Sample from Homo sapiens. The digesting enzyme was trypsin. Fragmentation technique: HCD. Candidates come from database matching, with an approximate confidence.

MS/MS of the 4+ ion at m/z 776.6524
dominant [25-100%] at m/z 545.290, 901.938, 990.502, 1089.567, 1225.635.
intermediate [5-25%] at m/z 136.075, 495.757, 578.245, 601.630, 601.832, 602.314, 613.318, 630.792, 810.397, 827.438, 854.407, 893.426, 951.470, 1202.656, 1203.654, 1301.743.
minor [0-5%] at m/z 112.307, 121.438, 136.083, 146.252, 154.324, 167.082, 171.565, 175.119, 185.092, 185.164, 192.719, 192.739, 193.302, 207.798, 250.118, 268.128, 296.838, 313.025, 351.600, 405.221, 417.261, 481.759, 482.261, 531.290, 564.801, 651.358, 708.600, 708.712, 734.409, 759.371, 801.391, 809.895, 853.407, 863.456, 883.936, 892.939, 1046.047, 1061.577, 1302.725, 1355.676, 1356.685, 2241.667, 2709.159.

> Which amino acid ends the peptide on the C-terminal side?
That is arginine (R).

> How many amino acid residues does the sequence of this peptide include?
Residue count: 26.

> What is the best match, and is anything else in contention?
FRLPPSEYVIVPSTYEPHQEGEFILR, confident

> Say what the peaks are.
136.075  Y immonium
167.082  PS-18 internal
175.119  y1
185.092  PS internal
405.221  b7-18^2
417.261  b3
495.757  b8^2
545.290  b9^2
578.245  PSTYE internal
601.630  y15^3
601.832  b10^2
613.318  y10^2
651.358  b11^2
759.371  y12^2
801.391  y13-17^2
809.895  y13^2
827.438  b7
853.407  y14^2
863.456  y7
892.939  y15-18^2
893.426  y15-17^2
901.938  y15^2
951.470  y16^2
990.502  b8
1061.577  a9
1089.567  b9
1202.656  b10
1203.654  b10 13C
1225.635  y10

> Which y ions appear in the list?
y1, y7, y10, y12, y13, y14, y15 and y16.

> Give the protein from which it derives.
Calpain-3 (CAPN3, P20807), residues 547 to 572.

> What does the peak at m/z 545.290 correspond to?
m/z 545.290 is b9^2: the first 9 residues (FRLPPSEYV), charge 2+.